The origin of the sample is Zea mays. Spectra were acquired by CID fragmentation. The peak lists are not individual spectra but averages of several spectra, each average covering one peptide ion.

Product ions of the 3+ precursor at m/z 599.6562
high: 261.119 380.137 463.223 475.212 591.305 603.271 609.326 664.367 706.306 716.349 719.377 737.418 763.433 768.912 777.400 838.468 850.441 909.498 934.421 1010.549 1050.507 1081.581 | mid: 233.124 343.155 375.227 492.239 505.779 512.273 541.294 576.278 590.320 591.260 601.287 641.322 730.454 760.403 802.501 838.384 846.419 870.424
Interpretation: PYVDQIATATKPHVEK
ID confidence: confident, 99%
Backbone bonds with an ion: 12 of 15
Order not fixed by the main ion series: H13-K16
Interpreted peaks:
233.12 → a2
261.12 → b2
343.16 → int VDQ
463.22 → int PHVE
475.21 → b4
505.78 → y9++
512.27 → y4
541.29 → y10++
603.27 → b5
609.33 → y5
716.35 → b6
719.38 → y13++
737.42 → y6
760.40 → y14-NH3++
768.91 → y14++
838.47 → y7
850.44 → y15++
870.42 → b8-H2O
909.50 → y8
1010.55 → y9
1081.58 → y10